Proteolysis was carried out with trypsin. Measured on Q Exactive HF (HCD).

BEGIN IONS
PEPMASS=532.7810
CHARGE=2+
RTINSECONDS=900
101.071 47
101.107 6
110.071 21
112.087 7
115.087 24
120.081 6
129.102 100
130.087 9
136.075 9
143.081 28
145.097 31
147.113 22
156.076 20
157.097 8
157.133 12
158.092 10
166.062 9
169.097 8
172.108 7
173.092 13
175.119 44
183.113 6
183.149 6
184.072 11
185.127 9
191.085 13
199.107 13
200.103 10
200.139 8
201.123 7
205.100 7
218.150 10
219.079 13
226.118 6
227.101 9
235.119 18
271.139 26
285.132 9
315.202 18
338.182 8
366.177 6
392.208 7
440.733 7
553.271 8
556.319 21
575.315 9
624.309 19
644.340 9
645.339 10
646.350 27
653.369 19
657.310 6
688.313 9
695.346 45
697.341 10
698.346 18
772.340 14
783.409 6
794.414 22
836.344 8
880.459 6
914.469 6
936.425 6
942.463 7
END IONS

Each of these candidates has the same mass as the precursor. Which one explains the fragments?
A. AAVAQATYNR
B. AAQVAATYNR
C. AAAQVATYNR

Which one? B, AAQVAATYNR.

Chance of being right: 90%
Peak labels: 175.12 y1 | 553.27 y4 | 624.31 y5 | 695.35 y6 | 794.41 y7 | 143.08 b2 | 271.14 b3 | 158.09 y1-NH3 | 115.09 a2 | 101.07 Imm-Q | 112.09 Imm-R-NH3 | 136.08 Imm-Y